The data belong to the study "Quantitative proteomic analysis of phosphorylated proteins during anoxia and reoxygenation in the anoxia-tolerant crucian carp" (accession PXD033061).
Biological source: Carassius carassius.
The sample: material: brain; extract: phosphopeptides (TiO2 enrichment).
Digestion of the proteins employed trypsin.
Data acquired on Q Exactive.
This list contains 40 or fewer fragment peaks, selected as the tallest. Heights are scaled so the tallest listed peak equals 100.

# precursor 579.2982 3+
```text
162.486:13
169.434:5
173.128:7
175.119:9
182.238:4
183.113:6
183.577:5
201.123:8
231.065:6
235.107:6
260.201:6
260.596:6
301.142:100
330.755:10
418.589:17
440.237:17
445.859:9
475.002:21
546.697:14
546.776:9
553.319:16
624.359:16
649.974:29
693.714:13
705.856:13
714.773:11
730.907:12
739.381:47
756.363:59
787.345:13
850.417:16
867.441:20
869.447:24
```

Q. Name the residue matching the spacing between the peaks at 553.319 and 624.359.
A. They sit 71.040 apart, and that matches alanine (A) (residue mass 71.037).

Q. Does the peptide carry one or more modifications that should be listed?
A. Nope.

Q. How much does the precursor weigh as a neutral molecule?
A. Computed: 1734.873 Da. Method: (m/z − 1.00728) × 3.

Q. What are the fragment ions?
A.
- y1, 175.119
- y3, 440.237
- y9-NH3++, 546.776
- y4, 553.319
- y5, 624.359
- y6, 739.381
- b6, 756.363
- y7-NH3, 850.417
- y7, 867.441
- b7, 869.447

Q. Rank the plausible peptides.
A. DRLQNELQDALQHR (very strong)

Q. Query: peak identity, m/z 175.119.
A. It is y1 at m/z 175.119: the last residue (R), charge 1+.

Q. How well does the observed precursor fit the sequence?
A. By calculation the m/z is 579.2993, which means an error of -1.9 ppm.

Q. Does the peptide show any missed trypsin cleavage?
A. Missed cleavage count: 1; located after R2.